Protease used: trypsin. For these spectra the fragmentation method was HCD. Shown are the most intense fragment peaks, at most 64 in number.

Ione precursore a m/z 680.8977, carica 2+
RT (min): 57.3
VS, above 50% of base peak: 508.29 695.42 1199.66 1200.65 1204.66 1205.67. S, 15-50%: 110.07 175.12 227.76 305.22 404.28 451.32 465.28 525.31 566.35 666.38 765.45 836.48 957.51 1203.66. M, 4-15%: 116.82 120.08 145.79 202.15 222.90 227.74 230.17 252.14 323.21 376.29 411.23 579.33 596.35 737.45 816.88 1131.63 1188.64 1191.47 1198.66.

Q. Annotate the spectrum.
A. 175.12 = y_1; 525.31 = y_5; 596.35 = y_6; 695.42 = y_7; 957.51 = y_9; 404.28 = b_1; 666.38 = b_3; 765.45 = b_4; 836.48 = b_5; 411.23 = y_4-NH3; 508.29 = y_5-NH3; 579.33 = y_6-NH3; 376.29 = a_1; 737.45 = a_4; 252.14 = PPG internal; 120.08 = F immonium; 305.22 = whole tag

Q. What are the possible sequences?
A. (tmtpro)-VFDVAPPGVR - high